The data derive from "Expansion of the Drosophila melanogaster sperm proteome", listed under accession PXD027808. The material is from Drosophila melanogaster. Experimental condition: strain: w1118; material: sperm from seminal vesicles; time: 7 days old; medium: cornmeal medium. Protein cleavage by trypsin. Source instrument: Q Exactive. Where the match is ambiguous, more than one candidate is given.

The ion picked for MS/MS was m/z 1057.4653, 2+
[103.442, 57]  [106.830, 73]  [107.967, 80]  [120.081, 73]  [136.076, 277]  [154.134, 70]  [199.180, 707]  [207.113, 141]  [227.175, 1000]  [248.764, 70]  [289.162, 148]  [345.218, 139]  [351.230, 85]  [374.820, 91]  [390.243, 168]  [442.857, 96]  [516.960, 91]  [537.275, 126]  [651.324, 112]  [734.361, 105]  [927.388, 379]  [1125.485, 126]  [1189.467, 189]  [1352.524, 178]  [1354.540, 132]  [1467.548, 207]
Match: IIYAGEDYDFEM[+15.9949]NFTNR
Conf.: probable
Chemical formula: C94H132N22O32S | Precursor mass error: +2.9 ppm | Cleavages seen: 6 of 16 | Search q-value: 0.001 | Source protein: Uncharacterized protein, isoform B (Dmel\CG15824, Q9VPV1) | Residues: 810-826 | Taxon: Drosophila melanogaster | Observed mass: 2112.916 Da | Order not shown by the fragments: A4-F10, E11-M12, F14-T15, N16-R17
Peak labels: 289.162: y2, 537.275: y4, 651.324: y5, 927.388: y7, 227.175: b2, 390.243: b3, 734.361: y6-CH4SO, 199.180: a2, 120.081: imm F, 136.076: imm Y